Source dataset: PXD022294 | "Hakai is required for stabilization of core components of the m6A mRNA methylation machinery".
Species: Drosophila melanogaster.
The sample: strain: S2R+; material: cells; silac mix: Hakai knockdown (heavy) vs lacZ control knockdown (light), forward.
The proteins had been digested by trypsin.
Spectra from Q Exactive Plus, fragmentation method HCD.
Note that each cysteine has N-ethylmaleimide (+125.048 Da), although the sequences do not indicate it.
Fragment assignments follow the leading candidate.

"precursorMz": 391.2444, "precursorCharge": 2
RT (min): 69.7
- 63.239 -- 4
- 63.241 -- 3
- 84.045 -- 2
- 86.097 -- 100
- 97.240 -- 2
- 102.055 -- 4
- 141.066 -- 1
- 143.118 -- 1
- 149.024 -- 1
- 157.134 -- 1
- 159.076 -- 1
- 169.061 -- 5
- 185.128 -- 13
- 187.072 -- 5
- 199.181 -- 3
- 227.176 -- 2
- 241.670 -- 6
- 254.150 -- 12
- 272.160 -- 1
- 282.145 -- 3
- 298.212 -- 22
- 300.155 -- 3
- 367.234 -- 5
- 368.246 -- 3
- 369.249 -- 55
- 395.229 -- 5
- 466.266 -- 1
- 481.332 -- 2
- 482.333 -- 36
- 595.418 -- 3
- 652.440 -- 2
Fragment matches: imm. L/I = 86.10; y3 = 369.25; y4 = 482.33; y2 = 298.21; y1 = 185.13; y4(2+) = 241.67; b2 = 187.07; b2-H2O = 169.06; b4-H2O = 395.23; a1 = 102.06; b3-H2O = 282.15; y5 = 595.42; b3 = 300.16; int IL-CO = 199.18; y6 = 652.44; imm. E-H2O = 84.05; int IL = 227.18; a3 = 272.16; a2 = 159.08; b5-H2O = 466.27
Suggested sequence: EGILALR(+10) (0.99)
Modifications: a heavy SILAC label on R7
Chemical formula: C28[13C]6H62N6[15N]4O10
Theoretical neutral mass: 780.4733 Da
Intensity explained: 88%
Cleavages seen: 6 of 6
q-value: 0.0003
Protein's organism: Drosophila melanogaster
Measured neutral mass: 780.474 Da